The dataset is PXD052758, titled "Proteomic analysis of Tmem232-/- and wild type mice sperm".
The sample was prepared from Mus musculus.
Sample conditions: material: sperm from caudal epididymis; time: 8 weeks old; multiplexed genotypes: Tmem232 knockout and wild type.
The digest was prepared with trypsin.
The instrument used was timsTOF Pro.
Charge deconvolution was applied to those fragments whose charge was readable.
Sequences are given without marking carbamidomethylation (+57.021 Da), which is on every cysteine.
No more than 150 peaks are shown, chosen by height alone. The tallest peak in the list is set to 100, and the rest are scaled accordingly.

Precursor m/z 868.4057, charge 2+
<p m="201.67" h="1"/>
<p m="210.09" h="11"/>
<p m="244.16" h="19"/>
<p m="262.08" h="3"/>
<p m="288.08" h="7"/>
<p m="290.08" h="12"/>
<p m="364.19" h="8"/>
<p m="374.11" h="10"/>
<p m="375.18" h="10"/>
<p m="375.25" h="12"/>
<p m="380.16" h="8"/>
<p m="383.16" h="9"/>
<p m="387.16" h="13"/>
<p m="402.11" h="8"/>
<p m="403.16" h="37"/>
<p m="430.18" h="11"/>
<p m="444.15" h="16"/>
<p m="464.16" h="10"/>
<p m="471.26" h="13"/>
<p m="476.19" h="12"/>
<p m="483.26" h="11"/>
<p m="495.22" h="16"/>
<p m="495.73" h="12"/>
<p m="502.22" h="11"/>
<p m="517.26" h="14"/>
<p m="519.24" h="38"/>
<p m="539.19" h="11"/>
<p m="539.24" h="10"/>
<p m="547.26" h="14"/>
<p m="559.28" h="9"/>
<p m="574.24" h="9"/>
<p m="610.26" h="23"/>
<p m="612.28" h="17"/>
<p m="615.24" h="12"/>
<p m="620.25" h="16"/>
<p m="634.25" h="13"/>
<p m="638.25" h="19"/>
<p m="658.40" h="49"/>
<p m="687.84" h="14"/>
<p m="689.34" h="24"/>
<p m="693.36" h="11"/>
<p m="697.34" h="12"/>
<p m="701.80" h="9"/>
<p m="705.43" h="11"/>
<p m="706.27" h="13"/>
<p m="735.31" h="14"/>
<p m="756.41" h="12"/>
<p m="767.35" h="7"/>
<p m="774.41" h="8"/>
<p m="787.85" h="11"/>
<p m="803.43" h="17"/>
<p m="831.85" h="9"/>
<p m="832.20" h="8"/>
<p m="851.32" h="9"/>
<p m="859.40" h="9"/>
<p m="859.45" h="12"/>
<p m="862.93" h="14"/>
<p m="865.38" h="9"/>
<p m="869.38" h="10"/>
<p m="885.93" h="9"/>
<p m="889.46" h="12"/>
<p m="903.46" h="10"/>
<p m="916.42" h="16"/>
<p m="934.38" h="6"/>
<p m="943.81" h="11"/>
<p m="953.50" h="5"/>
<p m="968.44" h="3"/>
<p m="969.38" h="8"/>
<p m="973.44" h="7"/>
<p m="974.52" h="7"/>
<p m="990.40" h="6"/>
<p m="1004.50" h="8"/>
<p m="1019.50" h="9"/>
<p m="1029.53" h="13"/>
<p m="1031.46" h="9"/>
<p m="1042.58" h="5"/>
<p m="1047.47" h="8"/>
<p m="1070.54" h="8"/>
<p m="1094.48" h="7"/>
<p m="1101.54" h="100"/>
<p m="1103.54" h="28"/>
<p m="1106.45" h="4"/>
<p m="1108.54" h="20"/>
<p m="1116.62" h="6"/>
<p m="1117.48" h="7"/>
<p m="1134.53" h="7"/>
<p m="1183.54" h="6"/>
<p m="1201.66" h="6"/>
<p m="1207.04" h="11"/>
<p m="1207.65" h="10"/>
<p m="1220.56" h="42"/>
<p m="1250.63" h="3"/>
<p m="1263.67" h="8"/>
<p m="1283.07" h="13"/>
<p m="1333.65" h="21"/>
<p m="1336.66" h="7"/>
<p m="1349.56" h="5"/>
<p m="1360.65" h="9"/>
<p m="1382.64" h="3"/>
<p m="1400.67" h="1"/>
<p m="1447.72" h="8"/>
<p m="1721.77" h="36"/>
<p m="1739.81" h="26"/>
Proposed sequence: CELLSDESLAVCSPR
Certainty: 99%
Could also be: none close
Mods: only the fixed ones
Molecular formula: C70H118N20O27S2
Calculated monoisotopic mass: 1734.7917 Da
Mass error: +3.0 ppm
Taxon: Mus musculus
Neutral mass: 1734.797 Da
Explained peaks: 290.08 (b2), 375.18 (a3), 403.16 (b3), 519.24 (y4), 689.34 (y6), 859.40 (precursor-H2O^2+), 889.46 (y8), 934.38 (b8), 1047.47 (b9), 1220.56 (y11), 1333.65 (y12)